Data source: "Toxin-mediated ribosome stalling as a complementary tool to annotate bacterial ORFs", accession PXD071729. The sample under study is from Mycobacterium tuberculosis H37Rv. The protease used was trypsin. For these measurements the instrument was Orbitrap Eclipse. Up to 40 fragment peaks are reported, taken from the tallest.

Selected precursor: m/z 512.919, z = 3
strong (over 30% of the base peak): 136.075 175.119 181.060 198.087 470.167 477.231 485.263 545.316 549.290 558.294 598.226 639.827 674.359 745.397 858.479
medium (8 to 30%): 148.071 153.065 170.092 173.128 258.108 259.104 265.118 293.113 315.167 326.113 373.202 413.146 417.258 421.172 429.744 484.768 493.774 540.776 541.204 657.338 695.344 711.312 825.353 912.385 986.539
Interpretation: (carb)-SQYEQLAEQNRK
How sure: likely
Observed mass: 1535.735 Da
Fragment ions: {"Imm-Y": 136.075, "int. EQ": 258.108, "b(2)": 259.104, "int. YE-CO": 265.118, "int. YE": 293.113, "y(6)^2+": 373.202, "y(3)": 417.258, "int. QYE": 421.172, "y(7)^2+": 429.744, "y(8)-H2O^2+": 484.768, "y(8)-NH3^2+": 485.263, "y(8)^2+": 493.774, "y(4)": 545.316, "y(9)-H2O^2+": 549.290, "y(9)^2+": 558.294, "y(10)^2+": 639.827, "y(5)-NH3": 657.338, "y(5)": 674.359, "y(11)-NH3^2+": 695.344, "y(6)": 745.397, "y(7)": 858.479, "y(8)": 986.539}